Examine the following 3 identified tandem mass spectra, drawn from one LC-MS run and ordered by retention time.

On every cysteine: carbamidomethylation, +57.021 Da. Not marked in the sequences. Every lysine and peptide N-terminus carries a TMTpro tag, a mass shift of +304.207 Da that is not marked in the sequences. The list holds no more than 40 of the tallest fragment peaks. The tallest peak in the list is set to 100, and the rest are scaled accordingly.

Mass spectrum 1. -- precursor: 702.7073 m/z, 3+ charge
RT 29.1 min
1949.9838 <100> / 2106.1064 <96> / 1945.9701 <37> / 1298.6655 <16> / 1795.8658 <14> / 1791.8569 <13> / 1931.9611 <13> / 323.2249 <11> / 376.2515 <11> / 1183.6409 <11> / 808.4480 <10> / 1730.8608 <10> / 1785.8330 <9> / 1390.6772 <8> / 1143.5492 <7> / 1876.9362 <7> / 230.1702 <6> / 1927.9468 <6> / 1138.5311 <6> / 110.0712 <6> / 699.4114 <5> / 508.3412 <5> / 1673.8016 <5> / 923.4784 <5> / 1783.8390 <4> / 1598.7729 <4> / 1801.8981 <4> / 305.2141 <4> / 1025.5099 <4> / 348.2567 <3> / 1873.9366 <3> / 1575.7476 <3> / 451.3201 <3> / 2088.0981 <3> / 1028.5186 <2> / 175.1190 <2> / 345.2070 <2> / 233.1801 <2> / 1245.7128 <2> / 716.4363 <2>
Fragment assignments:
451.3201 → y1 +K
508.3412 → y2 +G
808.4480 → y6
923.4784 → y7 +D
1390.6772 → y12
1730.8608 → y15 +PSR
376.2515 → b1 +A
716.4363 → b4 +PSR
1183.6409 → b9
1298.6655 → b10 +D
1598.7729 → b14
699.4114 → b4-NH3
348.2567 → a1
2106.1064 → precursor
305.2141 → intact tag
Candidate: APSRPPTGDDGGGEGK
Posterior probability: 90%

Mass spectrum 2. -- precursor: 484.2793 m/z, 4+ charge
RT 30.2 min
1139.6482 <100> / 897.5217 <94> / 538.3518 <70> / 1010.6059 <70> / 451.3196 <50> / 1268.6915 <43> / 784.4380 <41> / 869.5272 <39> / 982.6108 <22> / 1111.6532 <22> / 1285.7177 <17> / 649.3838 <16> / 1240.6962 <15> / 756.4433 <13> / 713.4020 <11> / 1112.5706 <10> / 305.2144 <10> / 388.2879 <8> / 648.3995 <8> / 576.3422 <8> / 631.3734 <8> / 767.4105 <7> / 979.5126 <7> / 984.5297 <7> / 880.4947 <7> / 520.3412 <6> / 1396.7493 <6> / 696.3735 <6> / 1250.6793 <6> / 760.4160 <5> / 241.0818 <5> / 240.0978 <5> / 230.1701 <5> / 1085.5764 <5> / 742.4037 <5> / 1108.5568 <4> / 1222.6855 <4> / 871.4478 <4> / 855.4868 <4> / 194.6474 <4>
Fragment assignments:
451.3196 → y1 +K
538.3518 → y2 +S
576.3422 → b2 +RD
713.4020 → b3 +H
784.4380 → b4 +A
897.5217 → b5 +L
1010.6059 → b6 +L
1139.6482 → b7 +E
1268.6915 → b8 +E
1396.7493 → b9 +Q
520.3412 → y2-H2O
648.3995 → y3-H2O
649.3838 → y3-NH3
696.3735 → b3-NH3
767.4105 → b4-NH3
880.4947 → b5-NH3
1250.6793 → b8-H2O
756.4433 → a4
869.5272 → a5
982.6108 → a6
1111.6532 → a7
1240.6962 → a8
305.2144 → intact tag
Candidate: RDHALLEEQSK
Posterior probability: 99%

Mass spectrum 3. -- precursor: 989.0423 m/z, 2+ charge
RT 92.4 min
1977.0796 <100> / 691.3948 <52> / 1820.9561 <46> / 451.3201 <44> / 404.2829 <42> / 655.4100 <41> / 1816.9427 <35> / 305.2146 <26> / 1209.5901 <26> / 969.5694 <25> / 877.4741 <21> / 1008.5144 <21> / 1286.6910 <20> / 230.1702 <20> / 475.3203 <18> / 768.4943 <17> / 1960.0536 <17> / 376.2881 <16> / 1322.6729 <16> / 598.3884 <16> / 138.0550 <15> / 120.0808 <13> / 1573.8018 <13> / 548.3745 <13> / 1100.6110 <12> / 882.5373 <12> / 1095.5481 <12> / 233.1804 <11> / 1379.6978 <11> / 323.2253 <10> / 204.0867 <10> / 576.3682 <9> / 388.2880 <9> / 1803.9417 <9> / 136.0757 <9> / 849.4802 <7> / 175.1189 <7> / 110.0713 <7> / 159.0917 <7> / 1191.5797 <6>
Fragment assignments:
451.3201 → y1 +K
598.3884 → y2 +F
655.4100 → y3 +G
768.4943 → y4 +L
882.5373 → y5 +N
969.5694 → y6 +S
1100.6110 → y7 +M
1286.6910 → y8 +W
1573.8018 → y11 +ATD
404.2829 → b1 +V
475.3203 → b2 +A
576.3682 → b3 +T
691.3948 → b4 +D
877.4741 → b5 +W
1008.5144 → b6 +M
1095.5481 → b7 +S
1209.5901 → b8 +N
1322.6729 → b9 +L
1379.6978 → b10 +G
1191.5797 → b8-H2O
376.2881 → a1
548.3745 → a3
849.4802 → a5
1977.0796 → precursor
120.0808 → F immonium
159.0917 → W immonium
305.2146 → intact tag
Candidate: VATDWMSNLGFK
Posterior probability: 99%

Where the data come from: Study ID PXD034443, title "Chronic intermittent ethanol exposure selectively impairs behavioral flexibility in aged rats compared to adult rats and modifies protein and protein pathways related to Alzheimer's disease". Species sampled: Rattus norvegicus. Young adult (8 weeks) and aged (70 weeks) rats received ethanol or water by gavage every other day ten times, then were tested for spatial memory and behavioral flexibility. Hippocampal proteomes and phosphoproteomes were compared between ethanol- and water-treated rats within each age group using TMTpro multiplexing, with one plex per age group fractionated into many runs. Sample details: material: hippocampus; time: young adult (8 weeks old at start); tmt mix: ethanol gavage and water gavage rats; fraction: 19. The proteins underwent trypsin digestion. The experiment used Q Exactive HF as its mass spectrometer.